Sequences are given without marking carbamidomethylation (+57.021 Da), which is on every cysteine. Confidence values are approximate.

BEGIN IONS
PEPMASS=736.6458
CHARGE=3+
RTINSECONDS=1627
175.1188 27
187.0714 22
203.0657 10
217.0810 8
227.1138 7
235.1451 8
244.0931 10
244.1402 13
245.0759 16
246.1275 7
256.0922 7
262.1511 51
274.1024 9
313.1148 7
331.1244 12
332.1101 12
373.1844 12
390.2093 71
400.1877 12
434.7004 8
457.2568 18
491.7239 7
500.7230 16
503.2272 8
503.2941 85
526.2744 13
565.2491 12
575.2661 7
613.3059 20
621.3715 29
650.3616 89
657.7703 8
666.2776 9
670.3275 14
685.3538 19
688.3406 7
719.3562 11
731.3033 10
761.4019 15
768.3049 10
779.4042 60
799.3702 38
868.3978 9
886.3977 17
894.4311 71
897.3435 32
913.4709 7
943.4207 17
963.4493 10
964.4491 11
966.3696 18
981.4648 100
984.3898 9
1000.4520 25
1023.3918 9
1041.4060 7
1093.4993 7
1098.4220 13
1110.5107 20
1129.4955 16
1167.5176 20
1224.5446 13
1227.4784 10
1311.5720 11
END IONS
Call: SRVNS(+79.97)SGESGGESDEFLQSR
P(correct): 80%
Not ruled out: SRVNSS(+79.97)GESGGESDEFLQSR (confidence 20%)
These differ only in where the modification sits.
Source protein: Eukaryotic translation initiation factor 5B (Eif5b, Q05D44) | Species: Mus musculus | Precursor neutral mass: 2206.916 Da
Annotated peaks (first sequence): {"981.4648": "y8", "650.3616": "y5", "503.2941": "y4", "390.2093": "y3", "894.4311": "y7", "779.4042": "y6", "262.1511": "y2", "799.3702": "b8-H3PO4", "897.3435": "b8", "175.1188": "y1", "1000.4520": "b11-H3PO4", "187.0714": "int GE", "1167.5176": "y10", "613.3059": "b6-H3PO4", "1110.5107": "y9", "966.3696": "b9-H2O", "457.2568": "b4", "886.3977": "b9-H3PO4", "943.4207": "b10-H3PO4", "500.7230": "b11-H3PO4²⁺", "245.0759": "int DE", "1129.4955": "b12-H3PO4", "761.4019": "y6-H2O", "670.3275": "b7-H3PO4", "526.2744": "b5-H3PO4", "1224.5446": "y11", "1098.4220": "b11", "244.1402": "b2", "400.1877": "b8-H3PO4²⁺", "565.2491": "b12-H3PO4²⁺", "332.1101": "int ESD", "331.1244": "int GESG", "373.1844": "y3-NH3", "1311.5720": "y12", "964.4491": "y8-H2O 13C", "244.0931": "int GGE", "963.4493": "y8-H2O", "768.3049": "b7", "203.0657": "int SD", "274.1024": "int SGE", "666.2776": "b14-H3PO4²⁺", "1023.3918": "b10-H2O", "217.0810": "int ES", "256.0922": "int SGE-H2O", "1041.4060": "b10", "575.2661": "y10-H2O²⁺", "227.1138": "b2-NH3"}

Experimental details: The material is from Mus musculus. Sample details: strain: B16F10; material: cells; genotype: stable expression of TurboID-MFN2; extract: streptavidin pull-down of biotinylated proteins. Protease: trypsin. Precursors were fragmented using HCD; instrument: Q Exactive.